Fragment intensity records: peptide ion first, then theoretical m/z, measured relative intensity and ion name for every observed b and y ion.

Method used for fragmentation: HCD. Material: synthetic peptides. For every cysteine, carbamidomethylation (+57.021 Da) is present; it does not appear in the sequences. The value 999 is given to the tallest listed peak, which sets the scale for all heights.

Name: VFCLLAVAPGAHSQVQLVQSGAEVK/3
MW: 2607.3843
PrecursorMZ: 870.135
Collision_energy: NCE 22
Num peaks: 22
246.181 25 y(2)
407.175 187 b(3)
520.259 137 b(4)
590.314 25 y(6)
633.343 212 b(5)
704.380 275 b(6)
718.373 37 y(7)
755.405 12 y(14)(2+)
803.448 187 b(7)
817.441 25 y(8)
819.434 25 y(16)(2+)
867.960 799 y(17)(2+)
874.486 137 b(8)
896.482 25 b(17)(2+)
903.479 961 y(18)(2+)
953.013 787 y(19)(2+)
988.532 999 y(20)(2+)
1045.074 500 y(21)(2+)
1058.584 25 y(10)
1101.616 187 y(22)(2+)
1181.631 125 y(23)(2+)
1182.112 137 b(23)(2+)

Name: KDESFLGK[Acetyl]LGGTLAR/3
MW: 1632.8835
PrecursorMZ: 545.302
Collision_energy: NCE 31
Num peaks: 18
175.119 70 y(1)
244.129 10 b(2)
344.211 20 y(7)(2+)
359.240 30 y(3)
373.172 10 b(3)
429.264 10 y(8)(2+)
460.288 10 y(4)
474.245 20 b(8)(2+)
517.309 300 y(5)
574.331 999 y(6)
607.272 60 b(5)
687.415 460 y(7)
720.356 90 b(6)
777.378 70 b(7)
857.520 10 y(8)
914.542 50 y(9)
947.483 290 b(8)
1060.567 10 b(9)

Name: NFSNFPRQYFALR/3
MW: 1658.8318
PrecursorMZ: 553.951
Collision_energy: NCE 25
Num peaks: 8
262.119 70 b(2)
349.151 10 b(3)
506.309 20 y(4)
525.796 160 y(8)(2+)
599.330 70 y(9)(2+)
656.352 170 y(10)(2+)
699.867 999 y(11)(2+)
773.402 100 y(12)(2+)

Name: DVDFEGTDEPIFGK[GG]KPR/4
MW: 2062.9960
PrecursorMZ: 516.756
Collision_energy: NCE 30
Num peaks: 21
175.119 50 y(1)
215.103 230 b(2)
272.172 100 y(2)
321.706 30 y(4)(2+)
330.130 170 b(3)
352.882 160 y(8)(3+)
423.751 230 y(6)(2+)
477.198 70 b(4)
480.293 140 y(7)(2+)
528.819 999 y(8)(2+)
593.341 120 y(9)(2+)
606.241 30 b(5)
650.854 390 y(10)(2+)
663.262 50 b(6)
699.426 220 y(5)
701.378 80 y(11)(2+)
729.889 250 y(12)(2+)
794.410 140 y(13)(2+)
846.494 290 y(6)
959.578 40 y(7)
1056.631 100 y(8)

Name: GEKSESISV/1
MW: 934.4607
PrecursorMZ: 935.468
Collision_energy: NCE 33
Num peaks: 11
187.071 140 b(2)
205.118 170 y(2)
315.166 410 b(3)
318.202 50 y(3)
402.198 919 b(4)
531.241 879 b(5)
618.273 939 b(6)
621.309 40 y(6)
731.357 999 b(7)
749.404 330 y(7)
818.389 310 b(8)

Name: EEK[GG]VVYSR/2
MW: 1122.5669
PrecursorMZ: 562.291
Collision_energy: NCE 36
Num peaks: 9
175.119 120 y(1)
259.092 10 b(2)
262.151 200 y(2)
425.214 579 y(3)
433.248 50 y(6)(2+)
501.230 100 b(3)
524.283 999 y(4)
623.351 749 y(5)
865.489 190 y(6)

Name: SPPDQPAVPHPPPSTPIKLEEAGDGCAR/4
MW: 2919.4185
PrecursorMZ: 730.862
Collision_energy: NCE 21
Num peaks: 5
185.092 333 b(2)
525.230 111 b(5)
632.316 333 y(18)(3+)
799.406 333 y(23)(3+)
912.785 999 y(26)(3+)

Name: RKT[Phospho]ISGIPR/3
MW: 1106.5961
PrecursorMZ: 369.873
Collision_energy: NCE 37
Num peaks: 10
136.589 20 y(2)(2+)
143.105 10 b(2)(2+)
175.119 709 y(1)
233.612 20 b(3)(2+)
272.172 939 y(2)
285.203 969 b(2)
385.256 100 y(3)
442.277 639 y(4)
529.309 999 y(5)
642.393 140 y(6)

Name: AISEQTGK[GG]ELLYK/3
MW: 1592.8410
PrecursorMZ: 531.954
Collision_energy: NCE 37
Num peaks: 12
147.113 709 y(1)
185.128 380 b(2)
272.160 60 b(3)
310.176 999 y(2)
423.260 380 y(3)
536.344 440 y(4)
665.387 390 y(5)
705.367 110 y(11)(2+)
907.525 250 y(6)
964.546 649 y(7)
1065.594 629 y(8)
1193.652 150 y(9)

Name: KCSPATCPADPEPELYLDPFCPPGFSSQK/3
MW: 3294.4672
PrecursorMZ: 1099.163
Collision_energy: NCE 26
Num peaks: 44
147.113 20 y(1)
275.171 20 y(2)
362.203 50 y(3)
375.693 10 y(7)(2+)
376.165 30 b(3)
424.219 50 y(8)(2+)
449.235 110 y(4)
504.234 60 y(9)(2+)
544.255 30 b(5)
596.304 30 y(5)
626.295 330 y(11)(2+)
645.302 80 b(6)
653.325 50 y(6)
657.776 30 b(12)(2+)
683.808 40 y(12)(2+)
750.378 110 y(7)
770.824 90 b(14)(2+)
805.333 200 b(7)
821.882 10 y(14)(2+)
827.366 150 b(15)(2+)
847.431 999 y(8)
908.898 110 b(16)(2+)
965.440 50 b(17)(2+)
973.423 70 b(9)
991.472 80 y(17)(2+)
1007.461 200 y(9)
1022.953 60 b(18)(2+)
1071.479 30 b(19)(2+)
1088.450 440 b(10)
1104.520 50 y(19)(2+)
1154.530 70 y(10)
1225.029 30 b(21)(2+)
1246.078 20 y(22)(2+)
1251.583 699 y(11)
1314.545 280 b(12)
1366.610 280 y(12)
1460.662 10 y(26)(2+)
1479.694 110 y(13)
1540.641 30 b(14)
1642.757 60 y(14)
1653.725 30 b(15)
1816.788 20 b(16)
1929.872 20 b(17)
1981.936 10 y(17)